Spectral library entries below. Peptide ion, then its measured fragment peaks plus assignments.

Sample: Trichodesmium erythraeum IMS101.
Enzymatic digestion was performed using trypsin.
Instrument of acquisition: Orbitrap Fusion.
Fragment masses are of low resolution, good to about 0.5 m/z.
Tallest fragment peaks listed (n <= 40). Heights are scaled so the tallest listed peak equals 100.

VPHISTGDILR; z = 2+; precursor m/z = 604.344
169.09 7 a(2)
175.05 12 y(1)
223.10 25
224.17 5
235.07 30
251.10 21
285.09 10
290.13 5
316.12 8 b(3)-H2O
334.13 18 b(3)
348.16 5
401.19 23 y(3)
456.12 8
484.18 12
506.18 30 y(9)^2 or a(5)
506.62 16
551.05 5
554.68 23 y(10)^2
555.17 6 y(5)-H2O
560.22 20
561.18 9
573.26 7 y(5)
597.28 5
611.26 9
674.30 10 y(6)
675.37 6
688.29 9
694.15 7
696.26 5
725.28 6
744.29 5 y(7)-NH3
761.32 100 y(7)
761.78 9
762.30 27
763.41 5
807.31 6 b(8)
874.41 65 y(8)
875.42 21 y(8) iso1
1011.44 23 y(9)
1012.38 13 y(9) iso1
Chance of being right: 99%

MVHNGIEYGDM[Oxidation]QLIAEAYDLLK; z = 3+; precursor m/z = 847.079
136.08 20 immonium Y
260.19 18 y(2)
320.11 14
350.08 26 b(3)-H2O
368.13 24 b(3)
373.29 19 y(3)
482.14 15 b(4)
488.25 23 y(4)
500.12 14
539.20 24 b(5)
550.16 20
551.22 23
558.68 15 b(10)^2
609.18 15
611.16 14
624.26 21 a(6)
651.28 24 y(5)
652.26 37 b(6)
653.24 16 b(6) iso1
663.27 25
664.20 17
722.31 35 y(6)
723.30 19 y(6) iso1
776.30 18
781.29 61 b(7)
782.28 30 b(7) iso1
851.35 39 y(7)
852.31 14 y(7) iso1
922.36 100 y(8)
923.36 60 y(8) iso1
924.37 14
944.38 25 b(8) or y(16)^2
945.34 17
1035.45 77 y(9)
1036.49 60 y(9) iso1
1116.35 38 b(10)
1117.35 32 b(10) iso1
1148.54 21 y(10)
1149.54 15 y(10) iso1
1263.38 14 b(11)
Chance of being right: 99%

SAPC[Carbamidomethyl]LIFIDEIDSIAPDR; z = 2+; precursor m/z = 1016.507
175.12 33 y(1)
230.00 27
233.11 14
257.99 88
259.07 15
274.05 12
280.13 28
343.10 14
370.09 17 y(3)-NH3
371.04 97
372.11 15
387.11 43 y(3)
388.15 14 y(3) iso1
416.09 22 b(4)
420.09 14
456.23 24
458.14 35 y(4)
484.17 49
511.10 17 b(5)-H2O
529.17 22 b(5)
571.23 15 y(5)
603.22 20
631.19 18
658.24 83 y(6)
659.28 36 y(6) iso1
773.24 34 y(7)
886.30 32 y(8)
887.38 16 y(8) iso1
1130.43 87 y(10)
1131.41 71 y(10) iso1
1132.34 23
1243.45 44 y(11)
1244.46 62
1390.51 97 y(12)
1391.52 100 y(12) iso1
1392.54 35
1503.65 43 y(13)
1504.61 38 y(13) iso1
1505.57 15
1617.71 14 a(15)
Chance of being right: 99%

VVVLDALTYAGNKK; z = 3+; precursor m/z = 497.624
129.09 15
136.05 35 immonium Y
169.05 14
171.05 100 a(2)
172.10 12
185.10 42
199.10 35 b(2)
200.05 12
213.08 15
217.12 10
226.02 11
229.01 20
235.08 47
243.05 11
275.09 15 y(2)
294.10 12
300.06 24
328.10 25
354.08 13
372.22 11 y(3)-NH3
399.19 14
446.21 28 y(4)
474.06 10
504.20 37
517.22 36 y(5)
518.20 12 y(5) iso1
597.28 18 b(6) or y(11)^2
635.22 10
680.27 39 y(6)
681.28 14 y(6) iso1
732.38 29
748.33 48
749.36 13
781.33 72 y(7)
782.33 36 y(7) iso1
894.41 27 y(8)
895.42 16 y(8) iso1
965.43 18 y(9)
1080.46 53 y(10)
1081.45 30 y(10) iso1
Chance of being right: 99%